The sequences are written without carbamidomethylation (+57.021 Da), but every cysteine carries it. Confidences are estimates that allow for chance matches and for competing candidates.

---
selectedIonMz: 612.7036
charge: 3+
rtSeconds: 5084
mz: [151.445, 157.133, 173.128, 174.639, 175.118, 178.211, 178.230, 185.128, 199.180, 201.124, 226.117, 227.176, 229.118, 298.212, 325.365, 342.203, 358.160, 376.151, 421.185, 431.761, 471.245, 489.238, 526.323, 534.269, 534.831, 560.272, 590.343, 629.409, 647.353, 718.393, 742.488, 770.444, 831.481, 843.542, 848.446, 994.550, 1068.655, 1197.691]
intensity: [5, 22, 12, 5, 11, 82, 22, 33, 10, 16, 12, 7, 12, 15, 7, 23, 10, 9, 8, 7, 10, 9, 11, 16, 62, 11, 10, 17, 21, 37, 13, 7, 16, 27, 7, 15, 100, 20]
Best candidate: IAILDIEPQTLK[+114.0429]IVR
How sure: 99%
Molecular formula: C83H146N22O24; Protein match: 55 kDa erythrocyte membrane protein (MPP1, Q00013); Position in protein: 375-389
Annotation: [(175.118, "y1"), (629.409, "y4"), (742.488, "y5"), (843.542, "y6"), (1068.655, "y8"), (534.831, "y8^2+"), (1197.691, "y9"), (185.128, "b2"), (298.212, "b3"), (526.323, "b5"), (831.481, "b14^2+"), (590.343, "y9-18^2+"), (157.133, "a2"), (199.180, "int. IL-28"), (201.124, "int. LD-28"), (226.117, "int. PQ"), (227.176, "int. IL"), (229.118, "int. LD"), (342.203, "int. ILD"), (358.160, "int. DIE"), (471.245, "int. LDIE")]

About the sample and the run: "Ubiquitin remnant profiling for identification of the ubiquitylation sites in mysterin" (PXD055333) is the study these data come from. Sample species: Homo sapiens. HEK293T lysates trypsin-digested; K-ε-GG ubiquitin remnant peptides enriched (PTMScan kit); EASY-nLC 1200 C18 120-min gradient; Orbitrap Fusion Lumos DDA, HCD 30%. Recorded for this sample: strain: HEK293T; material: cells; genotype: mysterin RZ finger mutant (H4509A) overexpression; extract: K-ε-GG ubiquitin remnant peptide enrichment. enzyme=trypsin. MS2 spectra: HCD, acquired on Orbitrap Fusion Lumos.